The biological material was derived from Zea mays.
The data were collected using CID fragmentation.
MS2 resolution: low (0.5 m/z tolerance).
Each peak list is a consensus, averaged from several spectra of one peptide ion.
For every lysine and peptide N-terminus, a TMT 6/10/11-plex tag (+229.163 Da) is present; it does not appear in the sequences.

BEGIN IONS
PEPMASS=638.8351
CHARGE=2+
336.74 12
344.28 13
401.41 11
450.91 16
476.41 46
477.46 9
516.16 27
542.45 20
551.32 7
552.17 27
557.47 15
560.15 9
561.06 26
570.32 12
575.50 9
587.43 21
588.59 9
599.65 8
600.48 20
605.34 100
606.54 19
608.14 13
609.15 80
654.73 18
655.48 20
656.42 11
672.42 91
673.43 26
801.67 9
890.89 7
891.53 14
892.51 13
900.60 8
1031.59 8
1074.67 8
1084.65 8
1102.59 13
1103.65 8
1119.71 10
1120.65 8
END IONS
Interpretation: RGNDEVMAR (0.99)
Theoretical neutral mass: 1275.6557 Da
Share of listed intensity explained: 53%
Identified fragments: 401.41 b5++, 476.41 y4, 477.46 y4 M+1, 557.47 b3, 587.43 y5-H2O, 588.59 y5-H2O M+1, 605.34 y5, 655.48 b4-NH3, 656.42 b4-NH3 M+1, 672.42 b4, 673.43 b4 M+1, 801.67 b5, 891.53 y8, 900.60 b6, 1031.59 b7, 1084.65 b8-H2O, 1102.59 b8, 1103.65 b8 M+1